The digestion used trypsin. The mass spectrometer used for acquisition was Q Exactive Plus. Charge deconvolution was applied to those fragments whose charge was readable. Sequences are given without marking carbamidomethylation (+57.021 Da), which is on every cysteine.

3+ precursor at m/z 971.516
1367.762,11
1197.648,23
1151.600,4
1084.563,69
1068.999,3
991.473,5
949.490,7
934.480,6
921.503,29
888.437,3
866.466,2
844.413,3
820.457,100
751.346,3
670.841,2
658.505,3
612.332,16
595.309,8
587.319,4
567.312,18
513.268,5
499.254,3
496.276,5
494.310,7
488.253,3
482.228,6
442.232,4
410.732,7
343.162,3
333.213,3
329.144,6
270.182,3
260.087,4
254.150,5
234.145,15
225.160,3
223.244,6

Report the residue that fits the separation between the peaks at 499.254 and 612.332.
Spacing 113.078 -> leucine or isoleucine (L/I), residue mass 113.084.

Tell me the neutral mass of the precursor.
2911.526 Da, found by subtracting 1.00728 from the m/z and multiplying the difference by 3.

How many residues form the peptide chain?
A total of 27 residues.

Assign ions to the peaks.
234.145 y(2), 333.213 y(3), 496.276 y(4), 567.312 y(5), 820.457 y(8), 410.732 y(8)^2, 921.503 y(9), 1084.563 y(10), 1197.648 y(11), 1367.762 y(13), 270.182 b(3), 499.254 b(5), 612.332 b(6), 888.437 b(8), 482.228 b(5)-NH3, 595.309 b(6)-NH3, 254.150 internal PGV, 329.144 internal VDN, 343.162 internal DNI, 442.232 internal VDNI, 488.253 internal PGVAY, 587.319 internal PGVAYV

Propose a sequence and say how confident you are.
1) VAVDNIFEEEKGTLGLIYTPGVAYVSK, probability 99%

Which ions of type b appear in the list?
b3, b5, b6 and b8.